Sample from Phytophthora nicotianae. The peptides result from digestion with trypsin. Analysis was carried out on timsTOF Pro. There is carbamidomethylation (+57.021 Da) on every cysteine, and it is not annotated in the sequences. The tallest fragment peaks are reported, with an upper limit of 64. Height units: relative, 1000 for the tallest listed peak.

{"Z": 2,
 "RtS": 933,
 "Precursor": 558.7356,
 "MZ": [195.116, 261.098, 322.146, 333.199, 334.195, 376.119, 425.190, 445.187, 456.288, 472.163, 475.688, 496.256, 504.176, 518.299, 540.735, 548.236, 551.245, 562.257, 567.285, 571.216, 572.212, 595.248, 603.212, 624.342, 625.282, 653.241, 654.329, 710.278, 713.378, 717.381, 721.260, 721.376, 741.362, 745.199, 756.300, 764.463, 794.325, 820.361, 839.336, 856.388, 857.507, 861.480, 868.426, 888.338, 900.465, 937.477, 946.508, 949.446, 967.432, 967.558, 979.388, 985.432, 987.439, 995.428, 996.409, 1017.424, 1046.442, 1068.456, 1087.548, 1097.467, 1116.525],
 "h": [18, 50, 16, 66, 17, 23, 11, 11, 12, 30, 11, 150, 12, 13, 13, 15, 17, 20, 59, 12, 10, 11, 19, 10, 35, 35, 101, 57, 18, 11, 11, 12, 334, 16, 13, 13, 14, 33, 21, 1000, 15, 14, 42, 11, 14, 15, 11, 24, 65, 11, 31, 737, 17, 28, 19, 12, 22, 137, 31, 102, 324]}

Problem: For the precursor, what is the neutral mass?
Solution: Subtract 1.00728 from the m/z and multiply the result by 2: 1115.457 Da.

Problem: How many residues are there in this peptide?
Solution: It contains 9 residues.

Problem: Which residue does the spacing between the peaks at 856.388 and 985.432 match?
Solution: The match is glutamate (E): gap 129.044, residue mass 129.043.

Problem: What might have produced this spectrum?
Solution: MEDSSAYWK
Certainty: almost certain, 99%

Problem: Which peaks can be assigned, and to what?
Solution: 376.119 b(3) | 496.256 y(3) | 603.212 b(6)-H2O | 654.329 y(5) | 741.362 y(6) | 856.388 y(7) | 985.432 y(8)

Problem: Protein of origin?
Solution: Uncharacterized protein (L917_08188, W2L8P5), residues 13 to 21; the same sequence is also encoded elsewhere (other genes: 3).